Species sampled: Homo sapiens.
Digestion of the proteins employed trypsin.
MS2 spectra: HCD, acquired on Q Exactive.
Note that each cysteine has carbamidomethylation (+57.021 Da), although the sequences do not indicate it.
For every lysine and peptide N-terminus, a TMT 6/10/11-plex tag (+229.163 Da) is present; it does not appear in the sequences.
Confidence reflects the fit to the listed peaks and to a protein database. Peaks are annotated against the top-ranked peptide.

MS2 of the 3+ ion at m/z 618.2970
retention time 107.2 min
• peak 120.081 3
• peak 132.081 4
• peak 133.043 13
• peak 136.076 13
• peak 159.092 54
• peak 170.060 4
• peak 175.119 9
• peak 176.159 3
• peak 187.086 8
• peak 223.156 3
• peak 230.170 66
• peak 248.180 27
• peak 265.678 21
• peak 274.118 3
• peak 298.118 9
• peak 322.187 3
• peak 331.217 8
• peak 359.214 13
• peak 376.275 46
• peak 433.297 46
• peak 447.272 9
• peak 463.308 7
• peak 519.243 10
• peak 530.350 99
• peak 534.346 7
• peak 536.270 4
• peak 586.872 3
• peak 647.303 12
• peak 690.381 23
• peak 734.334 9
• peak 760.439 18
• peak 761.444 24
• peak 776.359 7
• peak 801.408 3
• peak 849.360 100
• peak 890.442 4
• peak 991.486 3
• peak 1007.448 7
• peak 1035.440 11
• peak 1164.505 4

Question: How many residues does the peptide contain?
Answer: The peptide has 11 residues.

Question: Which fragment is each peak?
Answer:
* 376.275 = y1 +K
* 433.297 = y2 +G
* 530.350 = y3 +P
* 265.678 = y3++
* 690.381 = y4 +C
* 359.214 = b1 +E
* 519.243 = b2 +C
* 647.303 = b3 +Q
* 734.334 = b4 +S
* 849.360 = b5 +D
* 1035.440 = b6 +W
* 801.408 = y5-NH3
* 331.217 = a1
* 1007.448 = a6
* 133.043 = imm. C(cam)
* 159.092 = imm. W
* 230.170 = intact tag

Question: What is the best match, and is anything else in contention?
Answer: ECQSDWQCPGK (secure, 99%)

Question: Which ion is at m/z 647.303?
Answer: The peak at m/z 647.303 belongs to b3, i.e. the first 3 residues (ECQ), charge 1+.